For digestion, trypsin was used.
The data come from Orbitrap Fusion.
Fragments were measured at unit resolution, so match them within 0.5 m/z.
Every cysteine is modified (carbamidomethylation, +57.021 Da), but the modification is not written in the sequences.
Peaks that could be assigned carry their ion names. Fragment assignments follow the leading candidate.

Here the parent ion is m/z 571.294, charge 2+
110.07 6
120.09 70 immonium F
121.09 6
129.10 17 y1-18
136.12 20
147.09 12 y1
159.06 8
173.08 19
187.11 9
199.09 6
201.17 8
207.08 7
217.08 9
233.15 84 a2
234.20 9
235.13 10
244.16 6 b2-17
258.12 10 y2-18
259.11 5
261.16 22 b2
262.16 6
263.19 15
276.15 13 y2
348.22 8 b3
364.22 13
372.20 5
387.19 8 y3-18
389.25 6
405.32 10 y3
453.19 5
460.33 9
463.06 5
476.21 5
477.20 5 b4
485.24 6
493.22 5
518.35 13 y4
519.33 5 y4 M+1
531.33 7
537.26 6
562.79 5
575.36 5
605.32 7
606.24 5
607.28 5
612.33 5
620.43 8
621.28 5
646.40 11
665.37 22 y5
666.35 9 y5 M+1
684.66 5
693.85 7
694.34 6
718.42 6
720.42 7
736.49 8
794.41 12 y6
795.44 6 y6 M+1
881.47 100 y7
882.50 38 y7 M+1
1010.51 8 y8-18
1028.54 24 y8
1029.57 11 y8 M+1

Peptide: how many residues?
A total of 9 residues.

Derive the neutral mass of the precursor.
A neutral mass of 1140.573 Da follows from (m/z − 1.00728) × 2.

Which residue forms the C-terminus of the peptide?
K, that is, lysine.

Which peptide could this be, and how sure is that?
1) LFSEFLEEK [0.99]

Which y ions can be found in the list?
y1, y2, y3, y4, y5, y6, y7 and y8.

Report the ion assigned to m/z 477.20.
The signal at m/z 477.20 corresponds to b4, namely the first 4 residues (LFSE), charge 1+.

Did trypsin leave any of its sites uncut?
It has none.

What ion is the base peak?
m/z 881.47, ion y7, the last 7 residues (SEFLEEK), charge 1+.